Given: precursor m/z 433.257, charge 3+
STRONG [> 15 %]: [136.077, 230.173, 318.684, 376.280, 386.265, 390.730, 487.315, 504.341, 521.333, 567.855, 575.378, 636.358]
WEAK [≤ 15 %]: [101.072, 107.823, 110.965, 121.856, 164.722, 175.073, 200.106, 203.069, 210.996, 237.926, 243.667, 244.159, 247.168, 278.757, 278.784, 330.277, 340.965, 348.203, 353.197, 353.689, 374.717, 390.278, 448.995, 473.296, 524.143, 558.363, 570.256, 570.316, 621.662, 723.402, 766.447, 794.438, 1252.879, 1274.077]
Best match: YK[TMT6plex]DSAQK[TMT6plex], probability 99%
Explained intensity: 74% | From protein: Sodium/potassium-transporting ATPase subunit beta-1 (Atp1b1, P14094) | Residues whose order the peaks leave open: none
Fragment assignments:
mz,ion
101.072,immonium Q
136.077,immonium Y
175.073,int(DS-CO)
200.106,int(AQ)
203.069,int(DS)
230.173,whole tag
244.159,y(2)-NH3^2
318.684,b(3)^2
353.197,b(4)-H2O^2
353.689,b(4)-NH3^2
376.280,y(1)
473.296,int(K[TMT6plex]D)
487.315,y(2)-NH3
504.341,y(2)
521.333,b(2)
567.855,y(6)^2
575.378,y(3)
636.358,b(3)
723.402,b(4)
794.438,b(5)

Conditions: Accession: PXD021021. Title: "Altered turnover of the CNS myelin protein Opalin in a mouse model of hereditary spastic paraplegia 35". The sample material stems from Mus musculus. Conditions of this sample: material: brain myelin; mixed conditions: wild type and FA2H knockout at 6, 13 and 17 months. Proteolytic enzyme: trypsin. The peptides were measured on LTQ Orbitrap Velos. Fragment peaks have been charge-reduced to 1+ wherever their charge could be determined.